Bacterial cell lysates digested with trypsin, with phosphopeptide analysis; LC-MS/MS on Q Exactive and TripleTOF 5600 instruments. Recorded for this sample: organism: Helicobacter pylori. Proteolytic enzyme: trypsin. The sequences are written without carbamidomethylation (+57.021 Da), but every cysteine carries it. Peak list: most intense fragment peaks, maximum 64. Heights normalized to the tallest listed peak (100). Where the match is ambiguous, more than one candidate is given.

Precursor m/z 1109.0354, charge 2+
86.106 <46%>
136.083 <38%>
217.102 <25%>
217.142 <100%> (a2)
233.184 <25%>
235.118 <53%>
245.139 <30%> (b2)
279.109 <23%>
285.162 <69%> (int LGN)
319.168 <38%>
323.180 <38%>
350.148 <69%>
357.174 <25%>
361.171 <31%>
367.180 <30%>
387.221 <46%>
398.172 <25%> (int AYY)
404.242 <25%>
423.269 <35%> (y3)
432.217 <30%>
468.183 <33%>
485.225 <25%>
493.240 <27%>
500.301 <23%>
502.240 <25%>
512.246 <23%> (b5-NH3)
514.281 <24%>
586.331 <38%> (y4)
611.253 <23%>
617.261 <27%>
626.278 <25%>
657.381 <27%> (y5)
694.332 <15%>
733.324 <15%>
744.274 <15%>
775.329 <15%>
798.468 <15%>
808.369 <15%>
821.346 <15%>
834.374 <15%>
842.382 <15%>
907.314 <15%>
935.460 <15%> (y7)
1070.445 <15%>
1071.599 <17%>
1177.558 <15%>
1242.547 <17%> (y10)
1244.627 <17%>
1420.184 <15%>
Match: IMLGNFVLSSGYYDAYYLK
Probability: 90%
Cleavages seen: 6 of 18 | Protein match: Glutamyl-tRNA(Gln) amidotransferase subunit A (gatA, P56114) | Position in protein: 331-349 | Species: Helicobacter pylori | Order not shown by the fragments: I1-M2, L3-S9, S10-Y12, Y13-D14, Y17-K19